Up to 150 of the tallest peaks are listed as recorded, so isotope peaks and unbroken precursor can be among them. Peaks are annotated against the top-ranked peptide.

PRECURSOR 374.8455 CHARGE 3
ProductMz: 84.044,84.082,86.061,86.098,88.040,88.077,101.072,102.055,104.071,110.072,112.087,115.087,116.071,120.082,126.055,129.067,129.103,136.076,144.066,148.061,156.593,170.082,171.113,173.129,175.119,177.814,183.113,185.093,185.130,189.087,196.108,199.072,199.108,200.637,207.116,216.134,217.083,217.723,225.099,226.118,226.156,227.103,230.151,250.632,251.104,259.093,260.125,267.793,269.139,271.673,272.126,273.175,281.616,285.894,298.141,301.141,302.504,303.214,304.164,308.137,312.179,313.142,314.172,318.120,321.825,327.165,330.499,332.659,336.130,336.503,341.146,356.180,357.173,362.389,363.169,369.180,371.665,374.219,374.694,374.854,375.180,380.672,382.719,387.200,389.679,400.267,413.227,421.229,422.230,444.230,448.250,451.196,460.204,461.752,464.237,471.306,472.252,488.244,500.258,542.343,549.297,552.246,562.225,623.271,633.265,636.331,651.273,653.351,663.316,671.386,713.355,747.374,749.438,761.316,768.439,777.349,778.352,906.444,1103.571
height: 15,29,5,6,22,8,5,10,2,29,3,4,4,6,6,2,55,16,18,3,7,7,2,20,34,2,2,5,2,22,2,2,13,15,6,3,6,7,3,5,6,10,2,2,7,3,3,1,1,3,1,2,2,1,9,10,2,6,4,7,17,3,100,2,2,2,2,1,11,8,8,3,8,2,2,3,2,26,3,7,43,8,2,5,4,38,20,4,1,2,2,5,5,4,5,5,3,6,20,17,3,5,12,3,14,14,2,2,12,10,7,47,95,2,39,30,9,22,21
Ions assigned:
  175.119 y1
  312.179 y2
  156.593 y2(2+)
  413.227 y3
  207.116 y3(2+)
  500.258 y4
  250.632 y4(2+)
  663.316 y5
  389.679 y6(2+)
  906.444 y7
  336.503 y8(3+)
  217.083 b2
  460.204 b4
  623.271 b5
  761.316 y6-NH3
  380.672 y6-H2O(2+)
  199.072 b2-H2O
  327.165 b3-H2O
  88.040 a1
  189.087 a2
  84.082 Imm-K-NH3
  110.072 Imm-H
  112.087 Imm-R-NH3
  136.076 Imm-Y
Matches:
1. DTKDYSTHR, 0.99
Mods: none | Chemical formula: C46H71N15O18 | Matched intensity: 24% | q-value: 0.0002 | Source protein: HAUS augmin-like complex subunit 3 (HAUS3, Q68CZ6)
Probably co-isolated: ESHPEAAPKR [z=3] - y2 303.214, y3 400.267, b4 451.196, y4 471.306, y5 542.343, b6 651.273, y6 671.386, y7 768.439

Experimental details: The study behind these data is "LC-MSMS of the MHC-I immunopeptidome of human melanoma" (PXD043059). Taxonomy: Homo sapiens. Protease: none. Mass spectrometer used: orbitrap.